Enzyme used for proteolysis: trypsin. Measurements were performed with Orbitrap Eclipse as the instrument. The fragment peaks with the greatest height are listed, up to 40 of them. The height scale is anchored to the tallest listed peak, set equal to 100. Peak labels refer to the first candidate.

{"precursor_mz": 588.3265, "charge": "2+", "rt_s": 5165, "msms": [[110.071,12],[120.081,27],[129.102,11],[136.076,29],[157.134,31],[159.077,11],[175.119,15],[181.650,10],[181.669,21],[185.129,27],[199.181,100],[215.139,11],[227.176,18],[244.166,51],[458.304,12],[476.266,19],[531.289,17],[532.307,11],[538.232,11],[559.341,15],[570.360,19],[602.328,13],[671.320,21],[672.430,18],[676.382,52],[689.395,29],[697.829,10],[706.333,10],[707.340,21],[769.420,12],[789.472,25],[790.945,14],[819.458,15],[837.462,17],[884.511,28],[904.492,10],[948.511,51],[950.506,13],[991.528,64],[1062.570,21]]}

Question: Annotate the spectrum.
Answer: y1 = 175.119 | y4 = 476.266 | y6 = 676.382 | y7 = 789.472 | y8 = 904.492 | y9 = 991.528 | y10 = 1062.570 | b2 = 185.129 | a2 = 157.134 | a3 = 244.166

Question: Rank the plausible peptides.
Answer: LASDLSLAVMR
Reliability: confident, 99%

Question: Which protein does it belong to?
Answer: HTH-type transcriptional regulator Rv0880 (Rv0880, P9WMF1), residues 8 to 18.

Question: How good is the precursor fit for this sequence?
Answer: +0.4 ppm, based on a calculated m/z of 588.3263.